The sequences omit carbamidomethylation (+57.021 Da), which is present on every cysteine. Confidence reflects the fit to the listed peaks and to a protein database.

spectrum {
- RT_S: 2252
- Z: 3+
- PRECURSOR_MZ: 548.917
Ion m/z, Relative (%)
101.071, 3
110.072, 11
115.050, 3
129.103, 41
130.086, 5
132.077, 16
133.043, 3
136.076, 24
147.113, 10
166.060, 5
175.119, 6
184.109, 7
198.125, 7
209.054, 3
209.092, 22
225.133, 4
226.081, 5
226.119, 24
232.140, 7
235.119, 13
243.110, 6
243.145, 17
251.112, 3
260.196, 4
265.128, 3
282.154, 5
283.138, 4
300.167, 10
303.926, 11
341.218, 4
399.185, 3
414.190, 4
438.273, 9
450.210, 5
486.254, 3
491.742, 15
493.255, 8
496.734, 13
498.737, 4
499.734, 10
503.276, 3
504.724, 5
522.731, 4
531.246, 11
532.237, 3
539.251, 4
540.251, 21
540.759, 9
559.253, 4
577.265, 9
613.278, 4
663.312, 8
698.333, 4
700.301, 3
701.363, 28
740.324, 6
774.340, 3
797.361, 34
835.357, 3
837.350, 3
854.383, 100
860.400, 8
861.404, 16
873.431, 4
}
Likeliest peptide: KMETSYNQCQDLK
How sure: high
Molecular formula: C67H109N19O25S2 | Residues whose order the peaks leave open: K1-S5, N7-Q8, Q10-D11
Peak identities: 101.071 -> imm(Q), 129.103 -> y(1)-H2O, 130.086 -> y(1)-NH3, 133.043 -> imm(C(cam)), 136.076 -> imm(Y), 147.113 -> y(1), 260.196 -> y(2), 486.254 -> y(4)-NH3, 503.276 -> y(4), 559.253 -> b(5)-H2O, 577.265 -> b(5), 663.312 -> y(5), 740.324 -> b(6), 774.340 -> y(6)-NH3, 837.350 -> b(7)-NH3

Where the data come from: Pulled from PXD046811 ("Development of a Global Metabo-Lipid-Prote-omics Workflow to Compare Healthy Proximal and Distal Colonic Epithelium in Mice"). The sample was sourced from Mus musculus. Experimental condition: genotype: wild type; health: healthy. The peptides come from proteins digested with trypsin. Acquisition details: instrument Q Exactive HF-X, fragmentation HCD.